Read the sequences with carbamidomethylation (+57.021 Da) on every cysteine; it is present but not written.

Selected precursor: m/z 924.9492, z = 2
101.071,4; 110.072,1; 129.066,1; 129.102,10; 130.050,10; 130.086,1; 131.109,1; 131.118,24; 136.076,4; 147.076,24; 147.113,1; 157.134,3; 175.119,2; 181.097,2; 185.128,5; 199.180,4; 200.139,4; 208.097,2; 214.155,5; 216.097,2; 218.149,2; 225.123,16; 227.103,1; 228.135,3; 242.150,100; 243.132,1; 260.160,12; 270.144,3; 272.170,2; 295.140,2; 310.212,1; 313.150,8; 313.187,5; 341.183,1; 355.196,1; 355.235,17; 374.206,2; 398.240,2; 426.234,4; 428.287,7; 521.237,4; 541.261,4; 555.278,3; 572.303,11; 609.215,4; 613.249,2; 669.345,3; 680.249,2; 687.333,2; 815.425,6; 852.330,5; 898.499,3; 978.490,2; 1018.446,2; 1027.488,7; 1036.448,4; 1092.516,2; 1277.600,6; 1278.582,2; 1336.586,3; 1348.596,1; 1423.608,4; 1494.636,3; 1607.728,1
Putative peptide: LQIASDENYKDPTNLQ
Reliability: 0.99
Chemical formula: C79H125N21O30; Monoisotopic mass: 1847.8901 Da; Precursor error: -3.4 ppm; Explained intensity: 70%; Backbone bonds with an ion: 11 of 15; Protein match: Spectrin alpha chain, non-erythrocytic 1 (SPTAN1, Q13813); Neutral mass: 1847.884 Da
Assignments:
101.071,4 <Q immonium>; 110.072,1 <n/a>; 129.066,1 <y1-H2O>; 129.102,10 <n/a>; 130.050,10 <y1-NH3>; 130.086,1 <n/a>; 131.109,1 <n/a>; 131.118,24 <n/a>; 136.076,4 <Y immonium>; 147.076,24 <y1>; 147.113,1 <n/a>; 157.134,3 <internal IA-CO>; 175.119,2 <n/a>; 181.097,2 <n/a>; 185.128,5 <internal IA>; 199.180,4 <n/a>; 200.139,4 <internal NL-CO>; 208.097,2 <n/a>; 214.155,5 <a2>; 216.097,2 <internal TN>; 218.149,2 <n/a>; 225.123,16 <b2-NH3>; 227.103,1 <n/a>; 228.135,3 <internal NL>; 242.150,100 <b2>; 243.132,1 <y2-NH3>; 260.160,12 <y2>; 270.144,3 <n/a>; 272.170,2 <n/a>; 295.140,2 <internal PTN-H2O>; 310.212,1 <n/a>; 313.150,8 <internal PTN>; 313.187,5 <internal QIA>; 341.183,1 <internal KDP>; 355.196,1 <n/a>; 355.235,17 <b3>; 374.206,2 <y3>; 398.240,2 <n/a>; 426.234,4 <internal PTNL>; 428.287,7 <n/a>; 521.237,4 <internal NYKD>; 541.261,4 <n/a>; 555.278,3 <y5-NH3>; 572.303,11 <y5>; 609.215,4 <n/a>; 613.249,2 <n/a>; 669.345,3 <n/a>; 680.249,2 <n/a>; 687.333,2 <y6>; 815.425,6 <y7>; 852.330,5 <n/a>; 898.499,3 <n/a>; 978.490,2 <y8>; 1018.446,2 <n/a>; 1027.488,7 <n/a>; 1036.448,4 <n/a>; 1092.516,2 <y9>; 1277.600,6 <b11>; 1278.582,2 <n/a>; 1336.586,3 <y11>; 1348.596,1 <n/a>; 1423.608,4 <n/a>; 1494.636,3 <n/a>; 1607.728,1 <n/a>

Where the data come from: Species sampled: Homo sapiens. Sample conditions: run type: fraction series; material: post-mortem brain tissue; clinical group: dementia; fraction: ERLIC fraction 13. Method used for fragmentation: HCD.